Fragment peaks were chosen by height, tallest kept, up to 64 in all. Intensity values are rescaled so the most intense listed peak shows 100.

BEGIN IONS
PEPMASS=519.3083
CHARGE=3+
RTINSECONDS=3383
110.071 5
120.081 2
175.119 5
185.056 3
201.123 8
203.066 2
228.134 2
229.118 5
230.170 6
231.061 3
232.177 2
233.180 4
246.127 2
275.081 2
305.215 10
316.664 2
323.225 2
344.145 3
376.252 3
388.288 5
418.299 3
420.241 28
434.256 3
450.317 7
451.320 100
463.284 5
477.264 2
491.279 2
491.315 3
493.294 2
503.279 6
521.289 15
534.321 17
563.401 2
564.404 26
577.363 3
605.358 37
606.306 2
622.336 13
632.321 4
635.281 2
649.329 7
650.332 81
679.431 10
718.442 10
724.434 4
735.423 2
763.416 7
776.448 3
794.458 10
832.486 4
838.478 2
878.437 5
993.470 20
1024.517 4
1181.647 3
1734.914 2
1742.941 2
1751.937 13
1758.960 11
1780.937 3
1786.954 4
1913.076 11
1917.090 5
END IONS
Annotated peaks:
305.215,intact tag
376.252,b1
451.320,y1
463.284,b2
534.321,b3
564.404,y2
577.363,a4
605.358,b4
718.442,b5
724.434,y3
832.486,b6
838.478,y4
Best hit: (+304.21)-ASAALNC(+57.02)LK(+304.21)
Probability: 99%
Also possible: nothing close
Mass error: -1.2 ppm; Intensity explained: 38%; Cleavages seen: 8 of 8; Measured neutral mass: 1554.903 Da; Residues the ladder does not order: none
Likely co-fragmented peptide: (+304.21)-DTEIDDLK(+304.21), 3+, precursor 519.63. Ions: b2 521.289, b3 650.332, y3 679.431, b4 763.416, y4 794.458, b5 878.437, b6 993.470

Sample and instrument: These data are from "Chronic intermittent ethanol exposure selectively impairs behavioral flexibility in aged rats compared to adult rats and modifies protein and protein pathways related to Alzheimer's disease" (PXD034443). The sample was sourced from Rattus norvegicus. Hippocampus homogenized in 8 M urea/HEPES by sonication, reduced with TCEP, alkylated with iodoacetamide, trypsin digested; TMTpro labelled, fractionated, phosphopeptides enriched for phospho runs; analysed on Q Exactive HF. Sample conditions: material: hippocampus; time: aged (70 weeks old at start); tmt mix: ethanol gavage and water gavage rats; fraction: 12. enzyme=trypsin. The instrument used was Q Exactive HF.